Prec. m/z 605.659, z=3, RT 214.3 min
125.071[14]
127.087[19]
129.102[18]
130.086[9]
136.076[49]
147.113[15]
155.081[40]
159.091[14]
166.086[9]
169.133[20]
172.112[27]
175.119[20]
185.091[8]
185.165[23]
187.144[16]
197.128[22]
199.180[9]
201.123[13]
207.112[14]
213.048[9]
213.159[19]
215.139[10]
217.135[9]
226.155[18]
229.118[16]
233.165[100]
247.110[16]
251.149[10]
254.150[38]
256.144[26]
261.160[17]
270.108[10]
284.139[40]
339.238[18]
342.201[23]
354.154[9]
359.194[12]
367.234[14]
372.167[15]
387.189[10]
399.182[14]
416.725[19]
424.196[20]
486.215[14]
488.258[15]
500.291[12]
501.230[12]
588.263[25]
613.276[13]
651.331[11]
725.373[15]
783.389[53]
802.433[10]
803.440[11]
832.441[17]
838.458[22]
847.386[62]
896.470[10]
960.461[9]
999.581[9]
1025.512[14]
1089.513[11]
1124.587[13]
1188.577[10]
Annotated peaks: 175.119 [y1], 613.276 [y5], 847.386 [y7], 424.196 [y7^2], 960.461 [y8], 1089.513 [y9], 1188.577 [y10], 651.331 [y11^2], 261.160 [b2], 783.389 [y7-64], 896.470 [y8-64], 1025.512 [y9-64], 1124.587 [y10-64], 233.165 [a2], 254.150 [int GPV], 342.201 [int IVE], 367.234 [int IGPV]
Proposed peptides:
#1 FIGPVIVEIPHFGSM[Oxidation]R [0.50]
#2 FLGPVIVEIPHFGSM[Oxidation]R [0.50]
Neutral mass: 1813.955 Da

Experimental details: Species in the dataset: Callithrix jacchus and Mus musculus. The sample: health: normal; time: adult; extract: postsynaptic density fraction. Enzymatic digestion was performed using trypsin. Acquired on Q Exactive HF-X with HCD.